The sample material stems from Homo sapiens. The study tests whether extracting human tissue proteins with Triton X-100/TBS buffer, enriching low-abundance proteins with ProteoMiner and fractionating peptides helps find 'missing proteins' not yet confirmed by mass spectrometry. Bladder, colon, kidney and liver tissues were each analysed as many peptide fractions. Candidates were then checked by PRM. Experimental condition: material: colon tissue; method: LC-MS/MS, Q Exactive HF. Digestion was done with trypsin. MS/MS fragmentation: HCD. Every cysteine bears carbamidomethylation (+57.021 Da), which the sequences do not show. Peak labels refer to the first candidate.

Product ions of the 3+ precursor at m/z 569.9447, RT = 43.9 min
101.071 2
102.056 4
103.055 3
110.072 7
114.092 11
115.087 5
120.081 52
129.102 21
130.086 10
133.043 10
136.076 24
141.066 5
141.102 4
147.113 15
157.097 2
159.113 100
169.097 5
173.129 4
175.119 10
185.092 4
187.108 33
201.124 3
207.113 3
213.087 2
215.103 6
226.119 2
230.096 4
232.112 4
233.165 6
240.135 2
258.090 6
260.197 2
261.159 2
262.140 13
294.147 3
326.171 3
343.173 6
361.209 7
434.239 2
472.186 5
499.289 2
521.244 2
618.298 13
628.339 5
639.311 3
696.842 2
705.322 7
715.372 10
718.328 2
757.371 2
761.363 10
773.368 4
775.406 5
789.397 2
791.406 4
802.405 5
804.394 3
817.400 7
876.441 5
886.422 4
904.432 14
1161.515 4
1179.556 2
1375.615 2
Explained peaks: imm(E) at 102.056; imm(F) at 120.081; y1-H2O at 129.102; y1-NH3 at 130.086; imm(C(cam)) at 133.043; y1 at 147.113; int(SP-CO) at 157.097; a2 at 159.113; b2-H2O at 169.097; int(SP) at 185.092; b2 at 187.108; int(VD) at 215.103; int(PC-CO) at 230.096; int(PC) at 258.090; y2 at 262.140; int(EGR) at 343.173; y3 at 361.209; int(PCVD) at 472.186; y4 at 521.244; y5 at 618.298; y12^2+ at 696.842; y6 at 705.322; b7 at 757.371; y13^2+ at 761.363; y7 at 804.394; a8 at 876.441; b8-H2O at 886.422; b8 at 904.432; y10 at 1179.556
Suggested sequence: SVEGRPMFVSPCVDK
Match confidence: 99%
Mods: only the fixed ones; Precursor mass error: +0.2 ppm; Bonds covered: 11 of 14; Protein's organism: Homo sapiens; Precursor neutral mass: 1706.812 Da